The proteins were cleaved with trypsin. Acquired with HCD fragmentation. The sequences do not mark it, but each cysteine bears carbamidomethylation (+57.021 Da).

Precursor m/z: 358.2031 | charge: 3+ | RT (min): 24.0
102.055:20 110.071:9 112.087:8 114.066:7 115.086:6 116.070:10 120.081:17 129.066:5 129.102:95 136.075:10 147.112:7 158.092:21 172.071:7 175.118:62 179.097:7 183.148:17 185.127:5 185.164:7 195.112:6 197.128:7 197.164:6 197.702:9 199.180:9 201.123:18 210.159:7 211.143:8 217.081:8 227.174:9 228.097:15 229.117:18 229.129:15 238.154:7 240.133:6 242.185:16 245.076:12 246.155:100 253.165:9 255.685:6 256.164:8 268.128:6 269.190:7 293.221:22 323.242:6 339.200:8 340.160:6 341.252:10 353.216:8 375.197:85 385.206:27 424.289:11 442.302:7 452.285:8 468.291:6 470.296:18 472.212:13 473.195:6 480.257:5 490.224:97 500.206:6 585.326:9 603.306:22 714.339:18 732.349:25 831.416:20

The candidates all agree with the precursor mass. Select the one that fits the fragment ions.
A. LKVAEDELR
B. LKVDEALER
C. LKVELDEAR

LKVELDEAR, option C. The b and y ions that match come to 6 for A, 7 for B and 11 for C.

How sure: firm, 99%
Matched peaks: 175.12 [y1] | 246.16 [y2] | 375.20 [y3] | 490.22 [y4] | 603.31 [y5] | 732.35 [y6] | 831.42 [y7] | 480.26 [y8++] | 242.19 [b2] | 341.25 [b3] | 470.30 [b4] | 158.09 [y1-NH3] | 229.13 [y2-NH3] | 179.10 [y3-H2O++] | 472.21 [y4-H2O] | 473.20 [y4-NH3] | 714.34 [y6-H2O] | 323.24 [b3-H2O] | 452.29 [b4-H2O] | 442.30 [a4] | 201.12 [internal-VE-CO] | 217.08 [internal-DE-CO] | 229.12 [internal-VE] | 245.08 [internal-DE] | 102.06 [immonium E] | 112.09 [immonium R-NH3]